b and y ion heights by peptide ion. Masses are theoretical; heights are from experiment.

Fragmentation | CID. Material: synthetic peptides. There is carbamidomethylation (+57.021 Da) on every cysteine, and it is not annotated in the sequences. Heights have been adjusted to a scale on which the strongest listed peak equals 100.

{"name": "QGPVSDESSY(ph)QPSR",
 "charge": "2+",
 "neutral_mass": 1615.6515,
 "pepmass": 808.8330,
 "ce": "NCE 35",
 "ms2": [[262.151, 1, "y2"], [359.204, 44, "y3"], [382.208, 2, "b4"], [452.682, 8, "y7++"], [469.241, 4, "b5"], [487.262, 24, "y4"], [584.267, 3, "b6"], [618.232, 2, "y10++"], [713.310, 3, "b7"], [716.293, 23, "y12++"], [730.292, 15, "y5"], [744.804, 4, "y13++"], [800.342, 100, "b8"], [817.324, 14, "y6"], [887.374, 2, "b9"], [904.356, 34, "y7"], [1033.399, 11, "y8"], [1130.404, 5, "b10"], [1148.426, 21, "y9"], [1235.458, 37, "y10"], [1258.462, 5, "b11"], [1431.579, 1, "y12"]]}

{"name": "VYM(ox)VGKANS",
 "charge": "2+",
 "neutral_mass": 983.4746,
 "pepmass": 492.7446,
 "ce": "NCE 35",
 "ms2": [[220.093, 5, "y2"], [263.139, 37, "b2"], [291.130, 3, "y3"], [361.679, 45, "y7++"], [383.202, 1, "b7++"], [410.174, 71, "b3"], [419.225, 15, "y4"], [440.223, 55, "b8++"], [443.210, 44, "y8++"], [476.246, 89, "y5"], [509.243, 28, "b4"], [566.264, 7, "b5"], [575.315, 85, "y6"], [694.359, 9, "b6"], [722.350, 100, "y7"], [765.396, 11, "b7"], [879.439, 3, "b8"], [885.413, 3, "y8"]]}

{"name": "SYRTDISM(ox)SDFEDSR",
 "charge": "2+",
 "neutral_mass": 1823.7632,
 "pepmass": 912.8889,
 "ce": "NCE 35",
 "ms2": [[262.151, 24, "y2"], [377.178, 8, "y3"], [407.204, 5, "b3"], [506.221, 4, "y4"], [508.251, 3, "b4"], [601.753, 4, "y10++"], [623.278, 77, "b5"], [653.289, 99, "y5"], [660.282, 5, "b11++"], [709.791, 1, "y12++"], [724.804, 3, "b12++"], [736.362, 12, "b6"], [768.316, 7, "y6"], [823.394, 6, "b7"], [825.833, 2, "b14++"], [855.348, 12, "y7"], [869.373, 23, "y14++"], [970.430, 3, "b8"], [1002.383, 6, "y8"], [1057.462, 3, "b9"], [1089.415, 12, "y9"], [1172.489, 72, "b10"], [1202.499, 55, "y10"], [1317.526, 12, "y11"], [1418.574, 3, "y12"], [1448.600, 12, "b12"], [1563.627, 100, "b13"], [1650.659, 4, "b14"]]}

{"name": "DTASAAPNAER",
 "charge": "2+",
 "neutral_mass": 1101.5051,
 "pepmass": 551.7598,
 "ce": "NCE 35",
 "ms2": [[175.119, 1, "y1"], [217.082, 4, "b2"], [288.119, 4, "b3"], [304.162, 3, "y2"], [375.151, 13, "b4"], [443.723, 18, "y9++"], [446.188, 17, "b5"], [489.242, 2, "y4"], [517.225, 56, "b6"], [586.294, 100, "y5"], [657.331, 69, "y6"], [728.321, 26, "b8"], [799.358, 2, "b9"], [815.401, 25, "y8"], [886.438, 9, "y9"]]}

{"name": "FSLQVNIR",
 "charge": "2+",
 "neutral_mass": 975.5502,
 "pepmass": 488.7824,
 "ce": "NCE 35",
 "ms2": [[175.119, 10, "y1"], [235.108, 31, "b2"], [288.203, 13, "y2"], [315.190, 3, "y5++"], [348.192, 5, "b3"], [371.732, 77, "y6++"], [402.246, 67, "y3"], [415.248, 7, "y7++"], [476.250, 33, "b4"], [501.314, 98, "y4"], [575.319, 21, "b5"], [629.373, 100, "y5"], [689.362, 4, "b6"], [742.457, 85, "y6"], [802.446, 9, "b7"], [829.489, 20, "y7"]]}

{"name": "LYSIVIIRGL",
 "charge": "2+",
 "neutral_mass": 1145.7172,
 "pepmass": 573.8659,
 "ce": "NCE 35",
 "ms2": [[189.123, 9, "y2"], [277.155, 23, "b2"], [335.734, 2, "y6++"], [345.224, 41, "y3"], [364.187, 14, "b3"], [392.276, 2, "y7++"], [435.792, 9, "y8++"], [458.309, 76, "y4"], [477.271, 20, "b4"], [479.808, 55, "b8++"], [508.319, 30, "b9++"], [517.324, 25, "y9++"], [670.461, 100, "y6"], [689.423, 32, "b6"], [783.545, 17, "y7"], [802.507, 24, "b7"], [870.577, 84, "y8"], [958.608, 42, "b8"], [1015.630, 6, "b9"], [1033.641, 6, "y9"]]}

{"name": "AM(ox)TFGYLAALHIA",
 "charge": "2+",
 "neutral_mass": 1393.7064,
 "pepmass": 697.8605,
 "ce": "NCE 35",
 "ms2": [[203.139, 4, "y2"], [219.080, 14, "b2"], [320.127, 12, "b3"], [340.198, 41, "y3"], [453.282, 30, "y4"], [467.196, 16, "b4"], [524.319, 96, "y5"], [538.300, 1, "y10++"], [588.824, 17, "y11++"], [595.356, 77, "y6"], [596.795, 100, "b11++"], [653.337, 63, "b12++"], [662.342, 19, "y12++"], [687.281, 11, "b6"], [708.440, 48, "y7"], [800.365, 36, "b7"], [871.504, 73, "y8"], [928.525, 98, "y9"], [942.439, 21, "b9"], [1055.523, 43, "b10"], [1075.594, 50, "y10"], [1176.641, 76, "y11"], [1192.582, 26, "b11"]]}

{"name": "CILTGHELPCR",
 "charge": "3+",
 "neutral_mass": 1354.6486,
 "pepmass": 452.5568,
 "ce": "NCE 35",
 "ms2": [[216.605, 1, "y3++"], [274.122, 9, "b2"], [341.671, 3, "b6++"], [387.206, 2, "b3"], [406.192, 9, "b7++"], [432.202, 12, "y3"], [434.708, 7, "y7++"], [462.734, 2, "b8++"], [485.232, 19, "y8++"], [541.774, 100, "y9++"], [545.286, 3, "y4"], [598.316, 4, "y10++"], [674.329, 4, "y5"]]}

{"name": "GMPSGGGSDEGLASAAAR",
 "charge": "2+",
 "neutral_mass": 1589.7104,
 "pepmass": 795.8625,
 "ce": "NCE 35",
 "ms2": [[388.230, 1, "y4"], [475.262, 3, "y5"], [546.299, 4, "y6"], [609.789, 2, "y14++"], [631.250, 1, "b8"], [653.305, 2, "y15++"], [701.831, 100, "y16++"], [716.405, 4, "y8"], [746.277, 2, "b9"], [767.352, 5, "y17++"], [845.448, 2, "y9"], [875.320, 2, "b10"], [960.474, 2, "y10"], [1045.426, 2, "b12"], [1047.506, 2, "y11"], [1104.528, 3, "y12"], [1116.463, 1, "b13"], [1161.549, 2, "y13"], [1218.571, 3, "y14"], [1305.603, 1, "y15"], [1402.656, 1, "y16"]]}

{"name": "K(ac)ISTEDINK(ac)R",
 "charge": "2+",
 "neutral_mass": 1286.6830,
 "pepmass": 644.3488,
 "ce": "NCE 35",
 "ms2": [[284.197, 24, "b2"], [345.224, 5, "y2"], [371.229, 9, "b3"], [459.267, 24, "y3"], [472.277, 2, "b4"], [572.352, 8, "y4"], [601.319, 6, "b5"], [687.378, 20, "y5"], [716.346, 6, "b6"], [816.421, 14, "y6"], [829.430, 6, "b7"], [917.469, 17, "y7"], [943.473, 2, "b8"], [1004.501, 100, "y8"], [1113.579, 3, "b9"], [1117.585, 2, "y9"]]}